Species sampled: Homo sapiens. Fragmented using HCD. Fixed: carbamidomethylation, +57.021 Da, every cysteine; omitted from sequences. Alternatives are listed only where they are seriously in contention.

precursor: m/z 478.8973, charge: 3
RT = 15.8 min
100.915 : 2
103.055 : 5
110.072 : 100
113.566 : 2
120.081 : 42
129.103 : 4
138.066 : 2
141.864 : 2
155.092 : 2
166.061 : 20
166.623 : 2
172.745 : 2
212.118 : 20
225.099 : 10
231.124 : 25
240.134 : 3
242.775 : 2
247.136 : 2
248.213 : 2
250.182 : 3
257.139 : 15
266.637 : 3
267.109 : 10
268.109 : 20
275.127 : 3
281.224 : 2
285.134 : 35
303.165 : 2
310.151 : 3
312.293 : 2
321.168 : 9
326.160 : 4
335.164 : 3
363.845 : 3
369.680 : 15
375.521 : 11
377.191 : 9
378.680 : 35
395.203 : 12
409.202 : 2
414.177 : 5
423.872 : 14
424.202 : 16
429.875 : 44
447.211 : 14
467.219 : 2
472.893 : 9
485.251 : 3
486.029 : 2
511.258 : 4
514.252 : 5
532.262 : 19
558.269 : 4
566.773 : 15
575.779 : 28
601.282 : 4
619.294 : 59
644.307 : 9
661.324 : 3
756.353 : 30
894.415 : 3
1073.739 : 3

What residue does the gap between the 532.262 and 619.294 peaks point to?
gap=87.032; residue=serine (S); residue mass=87.032

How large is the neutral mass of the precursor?
Evaluating 3 × (m/z − 1.00728) gives 1433.670 Da.

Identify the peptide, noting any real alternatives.
  FHEKHHSHRGY (very high)

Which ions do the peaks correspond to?
imm(H) 110.072; y5 619.294; y10³⁺ 429.875; imm(F) 120.081; b2 285.134; y6²⁺ 378.680; y6 756.353; y9²⁺ 575.779; y4 532.262; a2 257.139; y9-H2O²⁺ 566.773; y7²⁺ 447.211; y3 395.203; internal HE 267.109; internal HS 225.099; y3-H2O 377.191; y10²⁺ 644.307; precursor-H2O³⁺ 472.893; y4-H2O 514.252; b3 414.177; y5-H2O 601.282; y8²⁺ 511.258; b5-H2O 661.324; internal HH 275.127; y5²⁺ 310.151; y4²⁺ 266.637